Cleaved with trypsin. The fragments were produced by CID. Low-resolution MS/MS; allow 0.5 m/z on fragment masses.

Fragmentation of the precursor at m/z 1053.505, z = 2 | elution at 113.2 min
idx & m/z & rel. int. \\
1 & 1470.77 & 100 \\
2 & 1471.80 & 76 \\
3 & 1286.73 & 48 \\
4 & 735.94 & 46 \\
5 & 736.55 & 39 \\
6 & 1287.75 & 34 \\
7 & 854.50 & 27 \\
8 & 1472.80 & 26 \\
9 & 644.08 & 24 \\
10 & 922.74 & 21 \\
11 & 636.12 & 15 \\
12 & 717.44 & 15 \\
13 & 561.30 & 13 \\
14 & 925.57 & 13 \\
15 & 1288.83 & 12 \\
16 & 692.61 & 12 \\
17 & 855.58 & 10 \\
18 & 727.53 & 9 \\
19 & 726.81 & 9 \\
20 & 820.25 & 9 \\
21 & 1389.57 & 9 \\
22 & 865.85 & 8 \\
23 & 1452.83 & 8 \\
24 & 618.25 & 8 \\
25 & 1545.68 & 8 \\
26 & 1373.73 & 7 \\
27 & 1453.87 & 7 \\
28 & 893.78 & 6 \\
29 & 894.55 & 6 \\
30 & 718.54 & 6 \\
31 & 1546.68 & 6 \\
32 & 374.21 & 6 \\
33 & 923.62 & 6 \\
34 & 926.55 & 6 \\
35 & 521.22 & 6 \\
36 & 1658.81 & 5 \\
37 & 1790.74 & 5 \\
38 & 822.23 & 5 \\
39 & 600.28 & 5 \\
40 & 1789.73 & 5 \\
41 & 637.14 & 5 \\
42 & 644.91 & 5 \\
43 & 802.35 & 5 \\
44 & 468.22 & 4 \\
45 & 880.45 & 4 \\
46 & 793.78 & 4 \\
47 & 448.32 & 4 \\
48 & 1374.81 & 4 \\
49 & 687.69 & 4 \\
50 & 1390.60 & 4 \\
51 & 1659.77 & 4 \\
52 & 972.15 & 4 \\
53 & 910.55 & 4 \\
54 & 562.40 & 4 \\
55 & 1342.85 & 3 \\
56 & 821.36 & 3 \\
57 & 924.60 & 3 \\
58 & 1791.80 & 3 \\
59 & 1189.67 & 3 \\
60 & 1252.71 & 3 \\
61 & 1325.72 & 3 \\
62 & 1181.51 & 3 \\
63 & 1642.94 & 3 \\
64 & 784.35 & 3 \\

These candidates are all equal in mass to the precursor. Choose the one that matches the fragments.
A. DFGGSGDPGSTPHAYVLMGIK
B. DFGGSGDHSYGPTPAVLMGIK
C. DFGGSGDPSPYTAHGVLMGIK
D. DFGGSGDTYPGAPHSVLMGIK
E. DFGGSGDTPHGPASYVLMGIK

C
Matched fragment ions of the b and y series: 19 for A, 16 for B, 28 for C, 16 for D and 18 for E.

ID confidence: very strong, 99%
Annotated peaks: 448.32 = y4; 521.22 = b6; 561.30 = y5; 562.40 = y5+i; 618.25 = b7-H2O; 636.12 = b7; 637.14 = b7+i; 644.08 = y12^2; 717.44 = y7; 718.54 = y7+i; 726.81 = y14-H2O^2; 735.94 = y14^2; 802.35 = b9-H2O; 820.25 = b9; 821.36 = b9+i; 854.50 = y8; 855.58 = y8+i; 865.85 = y17^2; 922.74 = y19^2; 925.57 = y9; 926.55 = y9+i; 1181.51 = b12; 1189.67 = y11; 1286.73 = y12; 1287.75 = y12+i; 1373.73 = y13; 1374.81 = y13+i; 1389.57 = b14; 1390.60 = b14+i; 1452.83 = y14-H2O; 1453.87 = y14-H2O+i; 1470.77 = y14; 1471.80 = y14+i; 1545.68 = b16; 1546.68 = b16+i; 1642.94 = y16; 1658.81 = b17; 1659.77 = b17+i; 1789.73 = b18; 1790.74 = b18+i